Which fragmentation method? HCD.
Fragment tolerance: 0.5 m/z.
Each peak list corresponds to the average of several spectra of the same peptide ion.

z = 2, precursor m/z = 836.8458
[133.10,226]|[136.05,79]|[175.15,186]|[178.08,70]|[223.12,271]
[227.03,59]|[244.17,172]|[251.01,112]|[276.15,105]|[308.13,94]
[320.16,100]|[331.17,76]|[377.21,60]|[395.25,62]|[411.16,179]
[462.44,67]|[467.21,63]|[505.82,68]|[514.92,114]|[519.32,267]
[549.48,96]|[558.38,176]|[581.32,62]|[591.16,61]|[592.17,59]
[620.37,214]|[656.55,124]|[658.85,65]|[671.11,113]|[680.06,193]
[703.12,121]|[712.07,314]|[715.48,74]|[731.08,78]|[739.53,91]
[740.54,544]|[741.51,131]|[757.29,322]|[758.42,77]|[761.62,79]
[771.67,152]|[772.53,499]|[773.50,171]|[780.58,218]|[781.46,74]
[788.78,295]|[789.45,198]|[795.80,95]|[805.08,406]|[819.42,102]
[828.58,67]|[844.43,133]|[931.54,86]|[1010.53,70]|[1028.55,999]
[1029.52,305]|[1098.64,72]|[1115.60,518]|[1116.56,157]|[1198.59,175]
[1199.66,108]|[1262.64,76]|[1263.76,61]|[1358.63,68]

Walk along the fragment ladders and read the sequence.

Neutral precursor mass: 1671.677 Da, from m/z 836.8458 at charge 2+.

Stepping through the y ions from the C-terminus, beginning from water plus a proton (19.018):
y1 175.15: +156.13 = R
y2 276.15: +101.00 = T
y3 462.44: +186.29 = W
y4 519.32: +56.88 = G
y5 620.37: +101.05 = T
y6 757.29: +136.92 = H
y7 844.43: +87.14 = S
y8 931.54: +87.11 = S
y9 1028.55: +97.01 = P
y10 1115.60: +87.05 = S
y11 1262.64: +147.04 = possibly F, or M(+15.99)
Step from the last y ion to MH+: 410.04 = an unassigned stretch

b series from the N-terminal end, starting value H+ (1.007):
b2 251.01: +250.00 = maybe C + F, or C + M(+15.99), or H + L/I, or S + Y; order not shown
b? 411.16: +160.15 = maybe C + G; order not shown

What the steps support is [gap 250.00][gap 160.15][gap 147.04]SPSSHTGWTR; they leave the rest open.

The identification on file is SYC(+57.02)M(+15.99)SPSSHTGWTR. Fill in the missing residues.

Gap 250.00 -> SY (250.095)
Gap 160.15 -> C(+57.02) (160.031)
Gap 147.04 -> M(+15.99) (147.035)
Total: 1671.677 Da calculated, 1671.677 Da from the precursor.

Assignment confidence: 0.99
What each peak is:
1028.55	y9
1115.60	y10
757.29	y6
712.07	y12²⁺
1029.52	y9 iso1
223.12	a2
519.32	y4
620.37	y5
175.15	y1
411.16	b3
558.38	y10²⁺ or b4
1116.56	y10 iso1
844.43	y7
514.92	y9²⁺
251.01	b2
276.15	y2
549.48	y10-H2O²⁺
931.54	y8
136.05	Imm-Y
758.42	y6 iso1
1262.64	y11
1098.64	y10-NH3
1010.53	y9-H2O
505.82	y9-H2O²⁺
462.44	y3
1263.76	y11 iso1